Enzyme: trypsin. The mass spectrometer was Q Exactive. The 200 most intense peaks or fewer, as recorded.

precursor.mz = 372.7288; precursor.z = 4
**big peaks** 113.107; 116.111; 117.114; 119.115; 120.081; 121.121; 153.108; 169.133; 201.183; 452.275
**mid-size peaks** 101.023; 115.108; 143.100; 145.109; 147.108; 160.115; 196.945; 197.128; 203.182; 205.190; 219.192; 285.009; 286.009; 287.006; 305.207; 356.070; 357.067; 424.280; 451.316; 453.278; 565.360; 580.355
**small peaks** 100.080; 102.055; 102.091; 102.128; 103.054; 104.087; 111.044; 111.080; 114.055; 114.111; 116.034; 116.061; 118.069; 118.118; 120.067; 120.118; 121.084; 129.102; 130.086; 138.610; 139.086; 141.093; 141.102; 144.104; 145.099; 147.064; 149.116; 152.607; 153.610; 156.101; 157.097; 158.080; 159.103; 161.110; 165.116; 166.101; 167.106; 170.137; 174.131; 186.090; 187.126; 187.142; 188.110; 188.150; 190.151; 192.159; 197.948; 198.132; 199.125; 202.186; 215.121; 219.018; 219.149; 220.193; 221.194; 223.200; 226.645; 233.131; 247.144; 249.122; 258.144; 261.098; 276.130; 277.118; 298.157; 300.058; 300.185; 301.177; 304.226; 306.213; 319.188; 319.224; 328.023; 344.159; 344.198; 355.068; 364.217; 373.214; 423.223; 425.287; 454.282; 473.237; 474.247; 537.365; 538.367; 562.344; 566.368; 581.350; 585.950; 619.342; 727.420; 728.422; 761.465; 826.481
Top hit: (+304.21)-FLPVFEK(+304.21)
Conf.: high, 90%
Chemical formula: C59[13C]14H114N14[15N]2O16
Mass error: -9.9 ppm
Cleavages seen: 6 of 6
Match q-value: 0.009
Protein: glutathione transferase (A1E2D1)
Protein's organism: Ctenopharyngodon idella
Precursor neutral mass: 1486.886 Da
Ion assignments: 102.055: imm E, 113.107: reporter ion, 114.111: reporter ion, 115.108: reporter ion, 116.111: reporter ion, 117.114: reporter ion, 118.118: reporter ion, 119.115: reporter ion, 120.118: reporter ion, 121.121: reporter ion, 305.207: tag ion, 306.213: tag ion iso1, 364.217: y3^2+, 424.280: a1, 425.287: a1 iso1, 451.316: y1, 452.275: b1, 453.278: b1 iso1, 454.282: b1 iso2, 473.237: PVFE internal, 537.365: a2, 538.367: a2 iso1, 562.344: y2-H2O, 565.360: b2, 566.368: b2 iso1, 580.355: y2, 727.420: y3, 728.422: y3 iso1, 761.465: b4, 826.481: y4